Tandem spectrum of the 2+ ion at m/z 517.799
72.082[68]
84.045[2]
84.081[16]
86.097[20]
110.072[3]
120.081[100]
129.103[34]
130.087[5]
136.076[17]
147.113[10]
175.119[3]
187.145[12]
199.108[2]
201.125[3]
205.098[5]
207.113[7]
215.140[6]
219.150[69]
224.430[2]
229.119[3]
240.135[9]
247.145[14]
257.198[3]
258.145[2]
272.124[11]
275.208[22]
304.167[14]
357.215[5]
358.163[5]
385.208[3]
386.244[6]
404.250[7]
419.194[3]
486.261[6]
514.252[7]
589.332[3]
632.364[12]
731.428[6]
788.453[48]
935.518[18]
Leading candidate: VFGVDLEKK - confident, 99%
Theoretical neutral mass: 1033.5808 Da; Share of listed intensity explained: 89%; Bonds covered: 7 of 8; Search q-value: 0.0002; Species: Sordaria macrospora; Measured neutral mass: 1033.583 Da; Order taken from the database: D5-L6
Fragment matches: 147.113 (y(1)) | 275.208 (y(2)) | 404.250 (y(3)) | 632.364 (y(5)) | 731.428 (y(6)) | 788.453 (y(7)) | 935.518 (y(8)) | 247.145 (b(2)) | 304.167 (b(3)) | 129.103 (y(1)-H2O) | 130.087 (y(1)-NH3) | 257.198 (y(2)-H2O) | 386.244 (y(3)-H2O) | 357.215 (y(6)-H2O^2) | 219.150 (a(2)) | 201.125 (int(DL-CO)) | 205.098 (int(FG)) | 229.119 (int(DL)) | 240.135 (int(EK-H2O)) | 258.145 (int(EK)) | 272.124 (int(GVD)) | 358.163 (int(DLE)) | 385.208 (int(GVDL)) | 419.194 (int(FGVD)) | 486.261 (int(DLEK)) | 72.082 (imm(V)) | 84.045 (imm(E-H2O)) | 84.081 (imm(K-NH3)) | 86.097 (imm(L/I)) | 120.081 (imm(F))

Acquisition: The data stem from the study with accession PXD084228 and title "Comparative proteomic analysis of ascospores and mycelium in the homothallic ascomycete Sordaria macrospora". Taxon: Sordaria macrospora. The study compares the proteomes of wild-type Sordaria macrospora sexual spores (ascospores) and vegetative mycelium to understand spore stress resistance. Three biological replicates per stage were analysed by label-free quantitative LC-MS after gel fractionation of each sample. Recorded for this sample: genotype: wild type; medium: SWG medium. Enzyme used for proteolysis: trypsin. Measured on Q Exactive HF (HCD).